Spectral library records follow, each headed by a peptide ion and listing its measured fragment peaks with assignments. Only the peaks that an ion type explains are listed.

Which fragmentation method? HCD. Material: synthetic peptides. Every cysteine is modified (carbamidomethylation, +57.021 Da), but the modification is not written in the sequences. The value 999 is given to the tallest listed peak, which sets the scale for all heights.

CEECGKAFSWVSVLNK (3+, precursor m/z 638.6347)
120.08	202	imm. F
129.10	259	y1-H2O
133.04	154	a1
147.11	102	y1
159.09	307	imm. W
186.12	53	GK internal
244.13	97	y2-NH3
246.12	71	SW-CO internal
261.16	269	y2
262.09	328	a2
274.12	79	SW internal
290.08	421	b2
374.24	248	y3
409.15	53	b7-H2O(2+)
414.73	69	y7-NH3(2+)
418.16	145	b7(2+)
419.12	151	b3
423.25	89	y7(2+)
473.31	137	y4
491.69	67	b8(2+)
526.20	74	b9-H2O(2+)
535.21	53	b9(2+)
560.34	999	y5
579.15	93	b4
619.24	129	b10-H2O(2+)
628.25	138	b10(2+)
632.63	388	precursor-H2O(3+)
632.96	615	precursor-NH3(3+)
659.41	733	y6
668.37	144	y12(2+)
668.77	52	b11-H2O(2+)
677.78	71	b11(2+)
712.29	109	b12-H2O(2+)
748.39	315	y13(2+)
764.27	55	b6
803.91	231	y14-H2O(2+)
812.91	543	y14(2+)
835.30	125	b7
845.49	306	y7
877.44	105	y15(2+)
877.93	149	y15(2+) M+1
932.52	324	y8
982.38	97	b8
1051.41	64	b9-H2O
1069.40	196	b9
1079.58	112	y9
1150.63	121	y10
1255.48	75	b10
Confidence in the match: 0.99

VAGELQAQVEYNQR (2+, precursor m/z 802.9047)
143.12	61	a2
171.11	91	b2
175.12	57	y1
187.07	63	GE internal
228.13	87	b3
242.15	94	LQ internal
243.13	24	EL internal
258.11	144	AGE internal
300.16	120	GEL internal
303.18	52	y2
313.19	27	LQA internal
329.18	99	a4
339.17	35	b4-H2O
353.18	32	ELQ-H2O internal
357.18	233	b4
371.19	164	ELQ internal
417.22	161	y3
428.22	24	GELQ internal
452.25	29	b5-H2O
470.26	120	b5
559.27	49	y9-H2O(2+)
568.28	23	y9(2+)
580.28	281	y4
598.32	107	b6
624.82	40	y10(2+)
641.36	30	a7
651.35	25	b7-H2O
669.36	82	b7
709.33	493	y5
753.37	29	y13(2+)
780.39	38	b8-NH3
791.37	25	y6-NH3
793.90	72	precursor-H2O(2+)
797.41	87	b8
808.39	466	y6
896.48	57	b9
918.44	36	y7-H2O
919.42	60	y7-NH3
936.45	516	y7
990.45	55	y8-NH3
1007.49	999	y8
1025.53	23	b10
1117.55	35	y9-H2O
1118.52	126	y9-NH3
1135.55	677	y9
1248.63	311	y10
1377.67	29	y11
1434.69	84	y12
Confidence in the match: 0.99

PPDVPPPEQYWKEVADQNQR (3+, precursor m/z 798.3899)
136.08	67	imm. Y
159.09	104	imm. W
175.12	31	y1
213.09	46	PD internal
310.14	150	b3
312.16	86	PDV internal
381.21	122	a4
409.21	414	b4
417.22	28	y3
506.26	59	b5
544.28	71	y9(2+)
545.28	196	y4
637.32	72	y10(2+)
660.30	119	y5
712.33	22	PPPEQY internal
718.85	44	y11(2+)
731.35	231	y6
766.04	144	y19(3+)
773.37	30	b13-H2O(2+)
782.38	173	b13(2+)
792.38	58	precursor-H2O(3+)
792.72	207	precursor-NH3(3+)
829.41	61	b8
830.41	185	y7
831.91	84	b14(2+)
867.44	26	b15(2+)
895.92	45	y14(2+)
924.95	97	b16(2+)
944.46	214	y15(2+)
957.47	126	b9
959.46	307	y8
984.48	23	y16-NH3(2+)
992.98	999	y16(2+)
1042.51	94	y17(2+)
1087.54	110	y9
1100.02	59	y18(2+)
1120.54	161	b10
1148.55	98	y19(2+)
1273.63	46	y10
1306.61	102	b11
Confidence in the match: 0.99

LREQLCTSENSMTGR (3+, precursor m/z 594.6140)
102.05	74	imm. E
133.04	360	imm. C(cam)
171.08	152	TS-H2O internal
175.12	78	y1
189.09	100	TS internal
217.08	69	SE internal
232.14	134	y2
264.15	113	b4(2+)
333.19	448	y3
400.71	70	b6(2+)
464.23	413	y4
499.29	68	a4
527.29	661	b4
551.26	626	y5
612.38	328	a5
640.38	890	b5
647.29	129	y6-H2O
648.28	233	y6-NH3
665.30	999	y6
767.34	75	b13-NH3(2+)
776.34	193	y7-H2O
777.32	175	y7-NH3
794.35	519	y7
800.41	342	b6
863.36	78	y8-H2O
864.35	181	y8-NH3
881.38	544	y8
883.44	82	b7-H2O
901.46	216	b7
965.39	142	y9-NH3
970.47	164	b8-H2O
982.43	440	y9
988.49	140	b8
1117.53	200	b9
1142.44	105	y10
Confidence in the match: 0.99

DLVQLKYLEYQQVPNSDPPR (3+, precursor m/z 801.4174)
136.08	189	imm. Y
175.12	100	y1
201.12	165	a2
229.12	234	b2
328.19	123	b3
369.22	982	y3
391.69	155	y7(2+)
414.16	95	PNSD internal
456.25	85	b4
569.33	63	b5
685.32	193	y6
761.40	59	b12(2+)
782.38	999	y7
881.45	107	y8
973.57	56	b8
1009.52	87	y9
1102.61	155	b9
Confidence in the match: 0.99